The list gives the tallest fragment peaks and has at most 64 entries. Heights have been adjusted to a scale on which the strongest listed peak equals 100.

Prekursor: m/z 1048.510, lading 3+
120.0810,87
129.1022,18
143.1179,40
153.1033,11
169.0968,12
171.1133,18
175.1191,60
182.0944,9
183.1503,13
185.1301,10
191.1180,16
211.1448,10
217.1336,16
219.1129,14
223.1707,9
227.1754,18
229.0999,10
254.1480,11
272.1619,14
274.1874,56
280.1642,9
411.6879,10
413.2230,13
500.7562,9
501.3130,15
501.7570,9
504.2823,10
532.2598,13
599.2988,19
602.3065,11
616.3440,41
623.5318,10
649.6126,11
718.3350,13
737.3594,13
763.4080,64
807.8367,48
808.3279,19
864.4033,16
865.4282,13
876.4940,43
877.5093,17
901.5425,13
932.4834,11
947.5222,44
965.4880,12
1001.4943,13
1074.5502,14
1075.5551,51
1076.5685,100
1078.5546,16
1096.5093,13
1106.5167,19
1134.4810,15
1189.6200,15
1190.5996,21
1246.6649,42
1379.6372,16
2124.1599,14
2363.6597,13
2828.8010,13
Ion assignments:
175.1191 → y1
274.1874 → y2
501.3130 → y4
616.3440 → y5
763.4080 → y6
876.4940 → y7
947.5222 → y8
1076.5685 → y9
1246.6649 → y11
171.1133 → b2
153.1033 → b2-H2O
143.1179 → a2
185.1301 → internal AI
120.0810 → Imm-F
Rank 1: AVPFENLNIHC(+57.02)GDAMDLGLEAIFDQVVR (good)
Modified residues: carbamidomethylation on C11
Chemical formula: C138H215N37O43S2
Calculated mass: 3142.5216 Da
Intensity explained: 47%
Bond coverage: 10 of 27
Source protein: Arylamine N-acetyltransferase 1 (NAT1, P18440)
Location: 34-61
Order not shown by the fragments: A1-V2, P3-L17, G18-L19, Q25-V26

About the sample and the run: The sample was taken from Homo sapiens. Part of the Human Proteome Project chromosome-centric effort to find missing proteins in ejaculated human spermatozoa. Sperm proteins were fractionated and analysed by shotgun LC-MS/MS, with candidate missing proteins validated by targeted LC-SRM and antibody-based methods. The sample: material: ejaculated spermatozoa. Digestion protease: trypsin. Fragmentation was carried out by HCD.